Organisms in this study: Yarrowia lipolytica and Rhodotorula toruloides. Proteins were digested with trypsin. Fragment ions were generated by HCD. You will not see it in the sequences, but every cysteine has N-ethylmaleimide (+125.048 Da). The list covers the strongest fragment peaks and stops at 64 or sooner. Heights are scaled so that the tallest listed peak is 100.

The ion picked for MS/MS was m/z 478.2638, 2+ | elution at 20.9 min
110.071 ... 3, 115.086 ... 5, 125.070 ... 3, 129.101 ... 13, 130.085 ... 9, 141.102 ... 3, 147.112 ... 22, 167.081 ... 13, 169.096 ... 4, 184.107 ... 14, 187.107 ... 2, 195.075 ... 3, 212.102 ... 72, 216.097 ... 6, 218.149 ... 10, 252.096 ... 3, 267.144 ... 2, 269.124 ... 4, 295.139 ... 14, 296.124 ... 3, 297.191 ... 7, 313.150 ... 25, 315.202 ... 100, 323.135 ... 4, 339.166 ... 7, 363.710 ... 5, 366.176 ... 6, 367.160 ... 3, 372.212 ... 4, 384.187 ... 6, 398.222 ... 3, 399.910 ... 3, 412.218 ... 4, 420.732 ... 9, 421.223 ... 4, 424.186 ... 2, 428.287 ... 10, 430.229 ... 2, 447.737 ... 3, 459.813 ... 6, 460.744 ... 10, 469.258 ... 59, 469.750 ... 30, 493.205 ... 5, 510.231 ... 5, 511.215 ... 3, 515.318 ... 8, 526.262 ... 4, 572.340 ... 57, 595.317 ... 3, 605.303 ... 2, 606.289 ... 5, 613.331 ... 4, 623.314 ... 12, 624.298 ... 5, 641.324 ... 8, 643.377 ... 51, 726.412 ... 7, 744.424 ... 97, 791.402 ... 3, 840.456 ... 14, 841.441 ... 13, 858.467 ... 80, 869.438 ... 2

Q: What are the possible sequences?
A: PNTAGSLPAK (confident)

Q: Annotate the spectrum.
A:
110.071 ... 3 unknown, 115.086 ... 5 unknown, 125.070 ... 3 unknown, 129.101 ... 13 y1-H2O, 130.085 ... 9 y1-NH3, 141.102 ... 3 internal-PA-CO, 147.112 ... 22 y1, 167.081 ... 13 unknown, 169.096 ... 4 internal-PA, 184.107 ... 14 a2, 187.107 ... 2 unknown, 195.075 ... 3 b2-NH3, 212.102 ... 72 b2, 216.097 ... 6 internal-NT, 218.149 ... 10 y2, 252.096 ... 3 unknown, 267.144 ... 2 unknown, 269.124 ... 4 unknown, 295.139 ... 14 b3-H2O, 296.124 ... 3 b3-NH3, 297.191 ... 7 y3-H2O, 313.150 ... 25 b3, 315.202 ... 100 y3, 323.135 ... 4 unknown, 339.166 ... 7 unknown, 363.710 ... 5 y8-H2O++, 366.176 ... 6 b4-H2O, 367.160 ... 3 b4-NH3, 372.212 ... 4 unknown, 384.187 ... 6 b4, 398.222 ... 3 unknown, 399.910 ... 3 unknown, 412.218 ... 4 unknown, 420.732 ... 9 y9-H2O++, 421.223 ... 4 y9-NH3++, 424.186 ... 2 b5-NH3, 428.287 ... 10 y4, 430.229 ... 2 unknown, 447.737 ... 3 unknown, 459.813 ... 6 unknown, 460.744 ... 10 unknown, 469.258 ... 59 parent-H2O++, 469.750 ... 30 parent-NH3++, 493.205 ... 5 unknown, 510.231 ... 5 b6-H2O, 511.215 ... 3 b6-NH3, 515.318 ... 8 y5, 526.262 ... 4 unknown, 572.340 ... 57 y6, 595.317 ... 3 unknown, 605.303 ... 2 unknown, 606.289 ... 5 unknown, 613.331 ... 4 a7, 623.314 ... 12 b7-H2O, 624.298 ... 5 b7-NH3, 641.324 ... 8 b7, 643.377 ... 51 y7, 726.412 ... 7 y8-H2O, 744.424 ... 97 y8, 791.402 ... 3 b9-H2O, 840.456 ... 14 y9-H2O, 841.441 ... 13 y9-NH3, 858.467 ... 80 y9, 869.438 ... 2 unknown

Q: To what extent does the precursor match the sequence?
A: Calculated m/z 478.2640 implies an error of -0.4 ppm.